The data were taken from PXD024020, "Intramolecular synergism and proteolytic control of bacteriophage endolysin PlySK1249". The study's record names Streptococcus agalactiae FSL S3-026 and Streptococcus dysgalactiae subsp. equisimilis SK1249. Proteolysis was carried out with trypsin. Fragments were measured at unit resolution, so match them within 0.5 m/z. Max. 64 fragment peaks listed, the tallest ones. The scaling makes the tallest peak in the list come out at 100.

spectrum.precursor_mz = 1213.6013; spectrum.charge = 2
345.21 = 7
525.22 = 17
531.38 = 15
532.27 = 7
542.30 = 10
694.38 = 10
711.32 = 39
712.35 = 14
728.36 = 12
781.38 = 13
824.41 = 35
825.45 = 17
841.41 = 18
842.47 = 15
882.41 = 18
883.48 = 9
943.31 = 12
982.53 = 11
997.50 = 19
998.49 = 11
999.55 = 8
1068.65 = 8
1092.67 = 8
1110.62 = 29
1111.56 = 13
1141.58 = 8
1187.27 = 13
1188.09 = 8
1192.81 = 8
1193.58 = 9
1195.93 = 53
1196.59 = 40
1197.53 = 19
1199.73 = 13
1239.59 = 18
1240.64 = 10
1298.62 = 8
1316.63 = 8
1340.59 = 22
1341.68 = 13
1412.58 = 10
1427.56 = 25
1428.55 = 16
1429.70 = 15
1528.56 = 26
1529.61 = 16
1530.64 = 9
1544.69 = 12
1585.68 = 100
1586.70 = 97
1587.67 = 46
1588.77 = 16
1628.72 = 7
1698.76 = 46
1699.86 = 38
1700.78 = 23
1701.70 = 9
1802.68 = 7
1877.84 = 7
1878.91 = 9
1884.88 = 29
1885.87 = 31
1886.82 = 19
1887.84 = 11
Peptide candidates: {"QNWLWIGTSTELDTSYWPTK": "highly likely, 90%"}
Theoretical neutral mass: 2425.1590 Da
Precursor error: +12.0 ppm
Share of listed intensity explained: 72%
Backbone bonds with an ion: 15 of 19
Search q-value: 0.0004
Labelled peaks: 345.21: y3 | 531.38: y4 | 694.38: y5 | 781.38: y6 | 882.41: y7 | 997.50: y8 | 1110.62: y9 | 1239.59: y10 | 1340.59: y11 | 1427.56: y12 | 1528.56: y13 | 1585.68: y14 | 1698.76: y15 | 1884.88: y16 | 1092.67: y18++ | 542.30: b4 | 728.36: b5 | 841.41: b6 | 1316.63: b11 | 1429.70: b12 | 1544.69: b13 | 525.22: b4-NH3 | 711.32: b5-NH3 | 824.41: b6-NH3 | 982.53: b8-NH3 | 1068.65: b9-H2O | 1298.62: b11-H2O | 1412.58: b12-NH3 | 1628.72: b14-NH3 | 1877.84: b16-H2O | 712.35: b5-NH3 13C | 825.45: b6-NH3 13C | 883.48: y7 13C | 998.49: y8 13C | 1111.56: y9 13C | 1240.64: y10 13C | 1341.68: y11 13C | 1428.55: y12 13C | 1529.61: y13 13C | 1586.70: y14 13C | 1699.86: y15 13C | 1878.91: b16-H2O 13C | 1885.87: y16 13C